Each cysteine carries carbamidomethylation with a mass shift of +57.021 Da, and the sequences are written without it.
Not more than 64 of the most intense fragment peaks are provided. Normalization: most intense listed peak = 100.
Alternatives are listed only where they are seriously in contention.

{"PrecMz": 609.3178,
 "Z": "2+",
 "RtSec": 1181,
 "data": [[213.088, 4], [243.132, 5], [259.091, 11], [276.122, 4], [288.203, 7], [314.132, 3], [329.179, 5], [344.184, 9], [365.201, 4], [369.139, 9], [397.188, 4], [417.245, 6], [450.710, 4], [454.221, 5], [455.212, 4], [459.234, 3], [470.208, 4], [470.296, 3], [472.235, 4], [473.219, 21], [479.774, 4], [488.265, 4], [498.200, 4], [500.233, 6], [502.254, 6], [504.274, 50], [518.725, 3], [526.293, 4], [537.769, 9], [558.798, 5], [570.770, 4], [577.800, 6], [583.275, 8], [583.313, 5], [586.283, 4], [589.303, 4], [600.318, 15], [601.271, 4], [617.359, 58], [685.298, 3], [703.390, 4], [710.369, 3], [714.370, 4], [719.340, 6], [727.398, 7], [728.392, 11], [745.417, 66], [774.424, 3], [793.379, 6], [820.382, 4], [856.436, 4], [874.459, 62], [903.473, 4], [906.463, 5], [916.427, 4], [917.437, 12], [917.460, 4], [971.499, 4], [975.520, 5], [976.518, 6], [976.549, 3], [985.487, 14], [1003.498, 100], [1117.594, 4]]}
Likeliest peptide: TLEEQISEIR (0.99)
Mods: none
Formula: C51H88N14O20
Precursor mass error: -7.3 ppm
Explained intensity: 72%
Bonds covered: 8 of 9
Protein match: CDK5 regulatory subunit-associated protein 2 (CDK5RAP2, Q96SN8)
Protein positions: 607-616
Species: Homo sapiens
Stretches of unproven order: I9-R10
Marked peaks:
mz,ion
243.132,internal LE
259.091,internal EE
288.203,y2
329.179,internal QIS
344.184,b3
417.245,y3
455.212,b4-H2O
473.219,b4
500.233,internal LEEQ
502.254,y8++
504.274,y4
558.798,y9++
583.275,b5-H2O
600.318,precursor-H2O++
617.359,y5
714.370,b6
727.398,y6-H2O
728.392,y6-NH3
745.417,y6
856.436,y7-H2O
874.459,y7
985.487,y8-H2O
1003.498,y8

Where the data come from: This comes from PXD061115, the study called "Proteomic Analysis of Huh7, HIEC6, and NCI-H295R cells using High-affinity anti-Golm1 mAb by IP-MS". The biological material was derived from Homo sapiens. The sample: strain: HIEC-6; treatment: control IgG pull-down; extract: immunoprecipitation. Digestion protease: trypsin. Instrument for these spectra: Bruker Daltonics timsTOF series.